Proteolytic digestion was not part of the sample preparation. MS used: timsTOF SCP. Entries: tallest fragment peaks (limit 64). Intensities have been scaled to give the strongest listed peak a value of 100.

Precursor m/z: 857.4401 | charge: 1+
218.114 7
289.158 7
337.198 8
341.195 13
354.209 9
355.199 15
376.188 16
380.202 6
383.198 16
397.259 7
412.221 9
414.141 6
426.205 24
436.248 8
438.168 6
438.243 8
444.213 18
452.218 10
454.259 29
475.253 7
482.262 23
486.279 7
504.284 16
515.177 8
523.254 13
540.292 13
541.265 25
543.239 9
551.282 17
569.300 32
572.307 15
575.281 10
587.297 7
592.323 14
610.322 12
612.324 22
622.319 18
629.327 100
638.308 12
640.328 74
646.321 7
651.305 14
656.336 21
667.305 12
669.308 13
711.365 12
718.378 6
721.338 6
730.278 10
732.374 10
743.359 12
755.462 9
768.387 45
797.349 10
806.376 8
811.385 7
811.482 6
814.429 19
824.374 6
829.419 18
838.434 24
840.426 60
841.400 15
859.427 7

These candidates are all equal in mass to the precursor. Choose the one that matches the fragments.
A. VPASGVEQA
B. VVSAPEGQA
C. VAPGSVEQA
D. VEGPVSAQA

D: VEGPVSAQA.

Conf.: almost certain, 99%
Interpreted peaks: 218.114: y2 +QA, 289.158: y3 +A, 376.188: y4 +S, 475.253: y5 +V, 572.307: y6 +P, 629.327: y7 +G, 383.198: b4, 482.262: b5 +V, 569.300: b6 +S, 640.328: b7 +A, 768.387: b8 +Q, 551.282: b6-H2O, 622.319: b7-H2O, 355.199: a4, 840.426: p-NH3